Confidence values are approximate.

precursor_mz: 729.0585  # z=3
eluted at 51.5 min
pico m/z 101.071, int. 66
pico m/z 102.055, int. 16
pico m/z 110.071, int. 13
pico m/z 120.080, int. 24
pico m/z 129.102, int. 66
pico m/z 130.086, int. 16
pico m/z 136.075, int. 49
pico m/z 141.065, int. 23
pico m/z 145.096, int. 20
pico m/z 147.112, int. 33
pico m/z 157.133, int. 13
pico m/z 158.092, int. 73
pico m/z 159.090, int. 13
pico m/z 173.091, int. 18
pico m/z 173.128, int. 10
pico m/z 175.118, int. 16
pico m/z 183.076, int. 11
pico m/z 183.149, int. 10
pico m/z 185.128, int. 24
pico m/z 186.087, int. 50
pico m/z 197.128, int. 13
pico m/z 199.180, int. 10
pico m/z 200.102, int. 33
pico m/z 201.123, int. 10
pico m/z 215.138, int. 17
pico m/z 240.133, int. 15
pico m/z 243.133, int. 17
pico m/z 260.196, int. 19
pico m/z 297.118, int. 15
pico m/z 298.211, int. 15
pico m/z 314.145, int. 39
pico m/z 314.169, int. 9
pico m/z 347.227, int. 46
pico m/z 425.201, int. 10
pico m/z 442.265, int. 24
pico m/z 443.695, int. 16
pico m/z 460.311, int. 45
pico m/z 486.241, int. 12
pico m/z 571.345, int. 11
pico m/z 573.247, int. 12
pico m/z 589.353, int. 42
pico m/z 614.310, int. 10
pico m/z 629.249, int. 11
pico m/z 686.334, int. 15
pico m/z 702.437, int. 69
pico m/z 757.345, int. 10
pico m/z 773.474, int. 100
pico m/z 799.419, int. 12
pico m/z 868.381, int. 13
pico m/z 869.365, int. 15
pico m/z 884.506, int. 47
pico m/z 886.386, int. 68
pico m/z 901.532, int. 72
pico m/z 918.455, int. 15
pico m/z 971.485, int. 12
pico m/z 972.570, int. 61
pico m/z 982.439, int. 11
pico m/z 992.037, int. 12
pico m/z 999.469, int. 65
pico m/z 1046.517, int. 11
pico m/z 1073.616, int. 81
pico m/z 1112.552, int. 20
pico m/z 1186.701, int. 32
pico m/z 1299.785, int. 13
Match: NAQGEEKEILTAQALELSLK - 99%
PTMs: none; Elemental formula: C94H161N25O34; Calculated monoisotopic mass: 2184.1638 Da; Share of listed intensity explained: 83%
Peak identities: 101.071 (imm Q) | 102.055 (imm E) | 129.102 (y1-H2O) | 130.086 (y1-NH3) | 145.096 (int. TA-CO) | 147.112 (y1) | 157.133 (int. AL-CO) | 158.092 (a2) | 173.091 (int. TA) | 173.128 (int. LS-CO) | 185.128 (int. AL) | 186.087 (b2) | 197.128 (int. LT-H2O) | 200.102 (int. AQ) | 201.123 (int. LS) | 215.138 (int. LT) | 243.133 (int. EI) | 260.196 (y2) | 297.118 (b3-NH3) | 314.145 (b3) | 314.169 (int. ALE) | 347.227 (y3) | 442.265 (y8-H2O²⁺) | 443.695 (b8²⁺) | 460.311 (y4) | 571.345 (y5-H2O) | 589.353 (y5) | 629.249 (b6) | 702.437 (y6) | 757.345 (b7) | 773.474 (y7) | 868.381 (b8-H2O) | 869.365 (b8-NH3) | 884.506 (y8-NH3) | 886.386 (b8) | 901.532 (y8) | 972.570 (y9) | 982.439 (b9-NH3) | 992.037 (y18-NH3²⁺) | 999.469 (b9) | 1073.616 (y10) | 1112.552 (b10) | 1186.701 (y11) | 1299.785 (y12)

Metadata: The proteins underwent trypsin digestion. Source instrument: Q Exactive HF-X.